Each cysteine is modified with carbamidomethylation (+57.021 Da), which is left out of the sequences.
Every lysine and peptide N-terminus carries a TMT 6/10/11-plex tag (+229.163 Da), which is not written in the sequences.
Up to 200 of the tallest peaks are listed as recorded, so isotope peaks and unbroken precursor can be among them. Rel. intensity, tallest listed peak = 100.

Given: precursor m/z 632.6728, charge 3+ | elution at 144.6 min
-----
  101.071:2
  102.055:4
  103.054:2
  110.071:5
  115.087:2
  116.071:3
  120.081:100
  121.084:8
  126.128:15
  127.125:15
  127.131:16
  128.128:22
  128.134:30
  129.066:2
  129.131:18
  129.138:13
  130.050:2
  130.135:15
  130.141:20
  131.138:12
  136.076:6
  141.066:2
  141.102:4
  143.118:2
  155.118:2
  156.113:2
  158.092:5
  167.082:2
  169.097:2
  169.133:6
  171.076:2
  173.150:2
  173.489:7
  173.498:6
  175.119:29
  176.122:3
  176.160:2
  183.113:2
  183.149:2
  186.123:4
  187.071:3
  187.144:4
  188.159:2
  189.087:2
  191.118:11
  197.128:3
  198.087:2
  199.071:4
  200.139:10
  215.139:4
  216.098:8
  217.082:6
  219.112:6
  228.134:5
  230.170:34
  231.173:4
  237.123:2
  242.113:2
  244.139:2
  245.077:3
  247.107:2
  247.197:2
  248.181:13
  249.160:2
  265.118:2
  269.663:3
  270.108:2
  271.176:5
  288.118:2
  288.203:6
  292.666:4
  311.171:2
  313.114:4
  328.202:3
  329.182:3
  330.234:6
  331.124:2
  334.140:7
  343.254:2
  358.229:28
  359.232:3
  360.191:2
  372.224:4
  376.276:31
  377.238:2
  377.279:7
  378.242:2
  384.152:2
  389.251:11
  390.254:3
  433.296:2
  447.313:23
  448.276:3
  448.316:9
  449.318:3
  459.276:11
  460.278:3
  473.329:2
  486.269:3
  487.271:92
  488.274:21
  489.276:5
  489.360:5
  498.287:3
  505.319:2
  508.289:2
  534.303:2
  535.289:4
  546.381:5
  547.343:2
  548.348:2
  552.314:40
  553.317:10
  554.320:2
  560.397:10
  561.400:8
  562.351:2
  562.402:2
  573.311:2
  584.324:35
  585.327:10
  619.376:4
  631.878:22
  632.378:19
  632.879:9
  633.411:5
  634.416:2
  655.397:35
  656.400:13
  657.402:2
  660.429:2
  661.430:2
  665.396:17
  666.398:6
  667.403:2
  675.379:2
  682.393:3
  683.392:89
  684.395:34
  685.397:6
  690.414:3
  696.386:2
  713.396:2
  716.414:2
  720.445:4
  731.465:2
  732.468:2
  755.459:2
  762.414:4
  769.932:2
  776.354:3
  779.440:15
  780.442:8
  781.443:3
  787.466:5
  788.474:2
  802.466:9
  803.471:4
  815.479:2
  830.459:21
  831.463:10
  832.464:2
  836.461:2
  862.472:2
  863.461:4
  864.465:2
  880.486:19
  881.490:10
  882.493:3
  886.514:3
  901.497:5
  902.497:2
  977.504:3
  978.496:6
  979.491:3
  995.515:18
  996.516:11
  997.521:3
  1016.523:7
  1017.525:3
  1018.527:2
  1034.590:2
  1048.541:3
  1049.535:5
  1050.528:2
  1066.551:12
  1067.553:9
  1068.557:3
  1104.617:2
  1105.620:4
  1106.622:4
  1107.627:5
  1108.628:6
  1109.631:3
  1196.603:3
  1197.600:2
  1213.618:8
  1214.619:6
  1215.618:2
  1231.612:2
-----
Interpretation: QEPVFADTNIYTLR, probability 0.99
Modifications: only the fixed ones; Chemical formula: C83[13C]4H135N20[15N]O26; Calculated monoisotopic mass: 1894.9992 Da; Bonds covered: 13 of 13; Neutral mass: 1894.997 Da; Order not fixed by the main ion series: none
Peak assignments:
mz,ion
101.071,Imm-Q
102.055,Imm-E
120.081,Imm-F
121.084,Imm-F isotope
126.128,tag reporter
127.125,tag reporter
127.131,tag reporter
128.128,tag reporter
128.134,tag reporter
129.131,tag reporter
129.138,tag reporter
130.135,tag reporter
130.141,tag reporter
131.138,tag reporter
136.076,Imm-Y
158.092,y1-NH3
169.133,internal PV-CO
175.119,y1
176.122,y1 isotope
186.123,y3-H2O^2
187.071,internal AD
187.144,internal TL-CO
189.087,internal DT-CO
191.118,internal FA-CO
197.128,internal PV
198.087,internal TN-H2O
199.071,internal DT-H2O
200.139,internal NI-CO
215.139,internal TL
216.098,internal TN
217.082,internal DT
219.112,internal FA
228.134,internal NI
230.170,intact tag
231.173,intact tag isotope
237.123,internal YT-CO
247.107,internal YT-H2O
265.118,internal YT
270.108,internal ADT-H2O
271.176,y2-NH3
288.118,internal ADT
288.203,y2
311.171,internal TNI-H2O
313.114,internal DTN-H2O
329.182,internal TNI
330.234,a1
331.124,internal DTN
334.140,internal FAD
358.229,b1
359.232,b1 isotope
372.224,y3-NH3
389.251,y3
390.254,y3 isotope
459.276,a2
460.278,a2 isotope
487.271,b2
488.274,b2 isotope
489.276,b2 2nd isotope
534.303,y4-H2O
535.289,y4-NH3
552.314,y4
553.317,y4 isotope
554.320,y4 2nd isotope
584.324,b3
585.327,b3 isotope
655.397,a4
656.400,a4 isotope
657.402,a4 2nd isotope
665.396,y5
666.398,y5 isotope
667.403,y5 2nd isotope
683.392,b4
684.395,b4 isotope
685.397,b4 2nd isotope
762.414,y6-NH3
779.440,y6
780.442,y6 isotope
781.443,y6 2nd isotope
802.466,a5
803.471,a5 isotope
830.459,b5
831.463,b5 isotope
832.464,b5 2nd isotope
862.472,y7-H2O
863.461,y7-NH3
864.465,y7-NH3 isotope
880.486,y7
881.490,y7 isotope
882.493,y7 2nd isotope
901.497,b6
902.497,b6 isotope
977.504,y8-H2O
978.496,y8-NH3
979.491,y8-NH3 isotope
995.515,y8
996.516,y8 isotope
997.521,y8 2nd isotope
1016.523,b7
1017.525,b7 isotope
1018.527,b7 2nd isotope
1048.541,y9-H2O
1049.535,y9-NH3
1066.551,y9
1067.553,y9 isotope
1068.557,y9 2nd isotope
1196.603,y10-NH3
1197.600,y10-NH3 isotope
1213.618,y10
1214.619,y10 isotope
1215.618,y10 2nd isotope
1231.612,b9

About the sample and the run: organism=Sus scrofa domesticus. Sample details: strain: Large White; material: myocardial tissue. Protease used: trypsin. Measured on Orbitrap Fusion (HCD).